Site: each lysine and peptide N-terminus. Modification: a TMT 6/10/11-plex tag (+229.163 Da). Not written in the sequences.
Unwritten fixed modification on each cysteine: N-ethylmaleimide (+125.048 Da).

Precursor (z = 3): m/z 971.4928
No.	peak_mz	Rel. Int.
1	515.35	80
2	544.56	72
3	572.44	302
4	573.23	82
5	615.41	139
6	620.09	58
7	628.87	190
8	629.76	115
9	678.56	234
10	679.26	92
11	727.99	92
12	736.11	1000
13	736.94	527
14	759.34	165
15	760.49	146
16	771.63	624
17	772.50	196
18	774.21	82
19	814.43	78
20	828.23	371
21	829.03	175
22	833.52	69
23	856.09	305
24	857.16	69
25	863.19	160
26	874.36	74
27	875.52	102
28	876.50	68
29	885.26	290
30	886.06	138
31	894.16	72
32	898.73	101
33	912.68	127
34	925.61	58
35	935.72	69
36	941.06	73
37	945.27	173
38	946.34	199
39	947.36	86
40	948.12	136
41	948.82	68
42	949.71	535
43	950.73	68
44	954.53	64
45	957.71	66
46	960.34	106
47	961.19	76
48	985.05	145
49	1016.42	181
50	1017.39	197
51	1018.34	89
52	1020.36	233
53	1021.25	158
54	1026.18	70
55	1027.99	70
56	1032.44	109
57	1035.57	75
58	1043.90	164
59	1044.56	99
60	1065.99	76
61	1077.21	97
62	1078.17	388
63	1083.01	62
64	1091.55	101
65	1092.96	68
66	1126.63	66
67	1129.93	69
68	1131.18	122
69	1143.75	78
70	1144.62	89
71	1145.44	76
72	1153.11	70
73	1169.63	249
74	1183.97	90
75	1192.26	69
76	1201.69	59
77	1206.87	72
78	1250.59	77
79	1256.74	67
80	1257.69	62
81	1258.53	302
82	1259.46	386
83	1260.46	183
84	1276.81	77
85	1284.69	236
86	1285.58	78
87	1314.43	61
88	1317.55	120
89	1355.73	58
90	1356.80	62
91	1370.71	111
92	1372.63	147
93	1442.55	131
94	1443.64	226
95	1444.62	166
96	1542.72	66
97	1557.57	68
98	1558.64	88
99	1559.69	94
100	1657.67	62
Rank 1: ERESLNANIVDAINQAADCWGIR (very high, 99%)
Modifications: only the fixed ones | Theoretical neutral mass: 2911.4449 Da | Error: +4.0 ppm | Backbone bonds with an ion: 13 of 22 | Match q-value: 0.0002 | Protein match: Stomatin-like protein 2, mitochondrial (Stoml2, Q99JB2) | Location: 149-171 | Protein's organism: Mus musculus | Order not shown by the fragments: E1-S4, L5-N8, C19-W20, G21-R23
Ions assigned:
mz,ion
759.34,y5
874.36,y6
945.27,y7
1016.42,y8
1144.62,y9
1258.53,y10
1442.55,y12
1557.57,y13
1091.55,y19^2
1143.75,b8
572.44,b8^2
1256.74,b9
628.87,b9^2
1355.73,b10
678.56,b10^2
736.11,b11^2
771.63,b12^2
828.23,b13^2
1020.36,b17^2
1284.69,b20^2
515.35,b2 or b7^2
885.26,b14^2 or y15^2
1145.44,y9+i
1257.69,b9+i

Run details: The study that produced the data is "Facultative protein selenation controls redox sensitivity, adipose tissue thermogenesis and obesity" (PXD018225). Sample: Mus musculus. Digested with trypsin. Tandem mass spectra were obtained on LTQ Orbitrap Velos by means of CID fragmentation. Low-resolution MS/MS; allow 0.5 m/z on fragment masses.